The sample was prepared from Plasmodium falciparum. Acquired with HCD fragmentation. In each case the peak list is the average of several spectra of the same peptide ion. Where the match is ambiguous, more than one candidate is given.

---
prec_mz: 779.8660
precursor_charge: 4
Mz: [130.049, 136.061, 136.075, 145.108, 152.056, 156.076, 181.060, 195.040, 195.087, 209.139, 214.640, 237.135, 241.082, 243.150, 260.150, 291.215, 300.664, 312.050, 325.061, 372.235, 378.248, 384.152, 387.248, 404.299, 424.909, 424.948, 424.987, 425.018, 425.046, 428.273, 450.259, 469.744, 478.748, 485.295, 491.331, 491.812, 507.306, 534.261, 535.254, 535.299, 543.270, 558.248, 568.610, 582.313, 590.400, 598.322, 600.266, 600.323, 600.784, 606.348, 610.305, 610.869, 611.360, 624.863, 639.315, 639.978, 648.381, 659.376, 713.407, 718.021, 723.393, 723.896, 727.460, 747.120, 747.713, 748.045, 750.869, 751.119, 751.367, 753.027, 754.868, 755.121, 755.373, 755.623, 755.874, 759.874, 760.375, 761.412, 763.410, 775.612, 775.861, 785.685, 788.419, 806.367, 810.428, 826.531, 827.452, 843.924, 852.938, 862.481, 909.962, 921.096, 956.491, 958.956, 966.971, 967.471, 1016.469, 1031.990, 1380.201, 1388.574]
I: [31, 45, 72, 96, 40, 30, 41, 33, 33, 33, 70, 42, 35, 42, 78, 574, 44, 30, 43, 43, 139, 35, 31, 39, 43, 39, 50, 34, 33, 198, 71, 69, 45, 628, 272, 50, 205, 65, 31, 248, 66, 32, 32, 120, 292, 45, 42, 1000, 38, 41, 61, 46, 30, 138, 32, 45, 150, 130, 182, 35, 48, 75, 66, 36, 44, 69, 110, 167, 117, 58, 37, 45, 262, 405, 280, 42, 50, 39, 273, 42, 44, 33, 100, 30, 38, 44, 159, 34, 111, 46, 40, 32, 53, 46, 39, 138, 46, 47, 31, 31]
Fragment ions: 136.075 immonium Y; 145.108 tag ion; 195.087 internal-GH; 214.640 y2(2+); 243.150 y3(2+); 291.215 y1; 300.664 y4(2+); 372.235 b2; 387.248 internal-NK[+144.1021]; 428.273 y2; 469.744 y7-H2O(2+); 478.748 y7(2+); 485.295 y3; 507.306 a3; 534.261 y8-H2O(2+); 535.299 b3; 543.270 y8(2+); 582.313 y4-H2O; 600.323 y4; 600.784 y9(2+); 624.863 b8(2+); 648.381 b4; 659.376 b9-H3PO4(2+); 713.407 y5; 723.896 b10-H3PO4(2+); 755.373 p-H3PO4(4+); 755.623 p-H3PO4(4+)+i; 755.874 p-H3PO4(4+)+2i; 763.410 b5; 775.612 p-NH3(4+); 775.861 p-NH3(4+)+i; 788.419 b11-H3PO4(2+); 810.428 y6-NH3; 827.452 y6; 852.938 b12-H3PO4(2+); 862.481 b6; 909.962 b13-H3PO4(2+); 956.491 y7; 958.956 b13(2+); 967.471 b14-H3PO4(2+); 1016.469 b14(2+); 1031.990 b15-H3PO4(2+)
First choice: [+144.1021]-INYIDVNK[+144.1021]S[+79.9663]EEENDEENIDGHK[+144.1021] (firm)
Modifications: an iTRAQ 4-plex tag on the N-terminus, an iTRAQ 4-plex tag on K8, phosphorylation on S9 and an iTRAQ 4-plex tag on K22 | Formula: C120[13C]9H203N33[15N]3O51P | Intensity explained: 67% | Bonds covered: 15 of 21